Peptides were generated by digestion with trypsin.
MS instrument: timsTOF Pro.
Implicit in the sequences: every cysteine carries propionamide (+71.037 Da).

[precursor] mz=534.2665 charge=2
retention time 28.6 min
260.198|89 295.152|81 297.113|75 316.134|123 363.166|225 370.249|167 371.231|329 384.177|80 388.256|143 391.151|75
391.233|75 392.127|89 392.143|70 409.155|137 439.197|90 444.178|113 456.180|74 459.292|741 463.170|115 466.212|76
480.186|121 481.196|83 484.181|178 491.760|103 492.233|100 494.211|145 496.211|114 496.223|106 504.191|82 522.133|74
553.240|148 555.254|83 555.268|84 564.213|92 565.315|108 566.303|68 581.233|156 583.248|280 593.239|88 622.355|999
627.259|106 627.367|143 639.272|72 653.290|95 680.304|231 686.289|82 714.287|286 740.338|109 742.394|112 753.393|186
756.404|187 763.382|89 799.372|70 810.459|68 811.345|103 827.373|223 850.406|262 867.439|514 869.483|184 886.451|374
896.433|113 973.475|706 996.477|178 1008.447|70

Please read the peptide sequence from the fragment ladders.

The 2+ precursor ion, m/z 534.2665, has neutral mass 1066.518 Da.

From the C-terminus, the y series, with water plus one proton (19.018) as its origin:
y2 260.198: +241.180 = tentatively K + L/I, order unknown
y3 388.256: +128.058 = Q
y4 459.292: +71.036 = A
y5 622.355: +163.063 = Y
y6 753.393: +131.038 = M
y7 867.439: +114.046 = N
y8 996.477: +129.038 = E
Remaining mass between the last y ion and MH+: 71.05 = A

That gives AENMYAQ(241.180 Da); these steps do not settle the rest.

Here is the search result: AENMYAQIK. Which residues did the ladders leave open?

The gap of 241.180 is IK, calculated 241.179.
Total: 1066.512 Da calculated, 1066.518 Da from the precursor.

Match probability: 0.99
Fragment assignments:
y2 260.198
YAQ internal 363.166
y3-NH3 371.231
y3 388.256
NMY internal 409.155
y4 459.292
y5 622.355
y6 753.393
y7-NH3 850.406
y7 867.439
y8 996.477